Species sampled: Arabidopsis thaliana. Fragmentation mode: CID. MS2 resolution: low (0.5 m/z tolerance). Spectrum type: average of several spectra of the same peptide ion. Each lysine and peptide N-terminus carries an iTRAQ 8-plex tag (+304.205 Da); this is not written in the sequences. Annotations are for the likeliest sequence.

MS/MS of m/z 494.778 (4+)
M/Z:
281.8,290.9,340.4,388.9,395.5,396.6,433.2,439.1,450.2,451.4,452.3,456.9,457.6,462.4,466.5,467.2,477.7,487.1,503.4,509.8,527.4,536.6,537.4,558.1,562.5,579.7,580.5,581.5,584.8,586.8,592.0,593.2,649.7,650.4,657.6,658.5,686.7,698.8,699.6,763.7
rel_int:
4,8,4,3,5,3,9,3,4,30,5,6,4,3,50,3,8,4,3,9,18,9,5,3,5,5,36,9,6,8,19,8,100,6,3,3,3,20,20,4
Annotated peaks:
y(2)²⁺: 290.9
y(1)-H2O: 433.2
y(1): 451.4
y(1) 13C: 452.3
b(7)²⁺: 527.4
y(2): 580.5
y(2) 13C: 581.5
b(8)²⁺: 592.0
b(9)²⁺: 649.7
b(10)²⁺: 698.8
Proposed peptide: AHLVNDVEDVEK
Est. probability: 0.99
Other candidates: none found
Mods: only the fixed ones
Calculated mass: 1975.0836 Da
Explained intensity: 55%
Backbone bonds with an ion: 5 of 11